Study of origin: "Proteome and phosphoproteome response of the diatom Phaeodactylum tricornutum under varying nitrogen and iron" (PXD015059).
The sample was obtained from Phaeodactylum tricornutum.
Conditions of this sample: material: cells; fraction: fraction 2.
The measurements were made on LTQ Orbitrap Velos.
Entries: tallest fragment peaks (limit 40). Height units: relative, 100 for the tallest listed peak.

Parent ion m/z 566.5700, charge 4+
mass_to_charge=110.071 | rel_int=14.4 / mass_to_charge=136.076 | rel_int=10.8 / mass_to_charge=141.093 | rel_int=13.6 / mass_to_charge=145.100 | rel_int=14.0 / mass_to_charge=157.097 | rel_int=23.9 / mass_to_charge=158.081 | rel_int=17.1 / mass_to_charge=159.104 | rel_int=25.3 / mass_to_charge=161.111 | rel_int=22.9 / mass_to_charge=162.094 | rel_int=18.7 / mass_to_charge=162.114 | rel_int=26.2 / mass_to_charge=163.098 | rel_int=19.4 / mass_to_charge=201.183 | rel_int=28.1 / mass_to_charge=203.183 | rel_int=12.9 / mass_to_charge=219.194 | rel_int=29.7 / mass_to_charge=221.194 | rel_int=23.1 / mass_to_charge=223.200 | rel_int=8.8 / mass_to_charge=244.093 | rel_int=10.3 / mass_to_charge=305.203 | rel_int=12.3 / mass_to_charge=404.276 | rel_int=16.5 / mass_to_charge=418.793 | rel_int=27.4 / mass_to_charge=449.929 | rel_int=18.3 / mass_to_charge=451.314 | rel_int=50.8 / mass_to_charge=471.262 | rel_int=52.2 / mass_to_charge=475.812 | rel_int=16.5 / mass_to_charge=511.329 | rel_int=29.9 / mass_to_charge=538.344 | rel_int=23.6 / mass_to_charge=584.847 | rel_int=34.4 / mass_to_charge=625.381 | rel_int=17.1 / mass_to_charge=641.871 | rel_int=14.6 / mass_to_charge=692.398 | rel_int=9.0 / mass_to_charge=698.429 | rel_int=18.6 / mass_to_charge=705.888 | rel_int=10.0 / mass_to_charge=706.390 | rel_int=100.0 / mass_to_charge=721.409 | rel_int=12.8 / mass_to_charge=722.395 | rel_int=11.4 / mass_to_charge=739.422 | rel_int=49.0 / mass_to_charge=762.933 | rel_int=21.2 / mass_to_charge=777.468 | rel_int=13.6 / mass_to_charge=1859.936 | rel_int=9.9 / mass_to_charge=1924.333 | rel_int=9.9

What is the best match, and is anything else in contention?
[+304.2054]-VK[+304.2054]NAM[+15.9949]NEINSSK[+304.2054]
Estimated probability: 99%

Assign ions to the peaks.
  451.314 y1 +K[+304.2054]
  538.344 y2 +S
  625.381 y3 +S
  739.422 y4 +N
  404.276 b1 +[+304.2054]-V
  418.793 b2²⁺ +K[+304.2054]
  475.812 b3²⁺ +N
  511.329 b4²⁺ +A
  584.847 b5²⁺ +M[+15.9949]
  641.871 b6²⁺ +N
  706.390 b7²⁺ +E
  762.933 b8²⁺ +I
  721.409 y4-H2O
  722.395 y4-NH3
  244.093 NE internal